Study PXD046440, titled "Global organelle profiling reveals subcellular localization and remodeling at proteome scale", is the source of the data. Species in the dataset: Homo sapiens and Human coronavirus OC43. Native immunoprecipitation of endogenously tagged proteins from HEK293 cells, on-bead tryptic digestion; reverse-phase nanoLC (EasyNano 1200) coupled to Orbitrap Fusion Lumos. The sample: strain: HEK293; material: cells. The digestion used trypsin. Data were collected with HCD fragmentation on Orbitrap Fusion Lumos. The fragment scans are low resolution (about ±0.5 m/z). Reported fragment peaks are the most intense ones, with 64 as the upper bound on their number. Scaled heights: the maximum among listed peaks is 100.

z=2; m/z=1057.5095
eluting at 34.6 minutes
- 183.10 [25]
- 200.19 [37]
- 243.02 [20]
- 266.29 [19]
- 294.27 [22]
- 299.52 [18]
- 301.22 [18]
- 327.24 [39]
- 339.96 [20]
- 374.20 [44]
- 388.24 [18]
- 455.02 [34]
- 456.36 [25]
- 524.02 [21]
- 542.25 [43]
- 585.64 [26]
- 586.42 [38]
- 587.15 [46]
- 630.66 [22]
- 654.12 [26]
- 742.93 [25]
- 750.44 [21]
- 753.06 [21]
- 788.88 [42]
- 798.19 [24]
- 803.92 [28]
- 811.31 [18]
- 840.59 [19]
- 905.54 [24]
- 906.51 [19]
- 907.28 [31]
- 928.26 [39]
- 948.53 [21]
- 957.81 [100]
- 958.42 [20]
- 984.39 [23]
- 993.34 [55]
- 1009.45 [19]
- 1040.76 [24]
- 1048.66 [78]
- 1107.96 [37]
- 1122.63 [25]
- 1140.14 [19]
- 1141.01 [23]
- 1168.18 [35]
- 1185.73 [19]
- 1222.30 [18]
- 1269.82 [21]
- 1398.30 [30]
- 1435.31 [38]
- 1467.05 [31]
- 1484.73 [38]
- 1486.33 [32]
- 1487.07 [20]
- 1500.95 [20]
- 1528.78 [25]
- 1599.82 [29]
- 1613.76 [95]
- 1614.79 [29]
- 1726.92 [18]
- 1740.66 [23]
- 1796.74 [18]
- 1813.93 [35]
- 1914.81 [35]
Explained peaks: -
Peptide candidates: not identified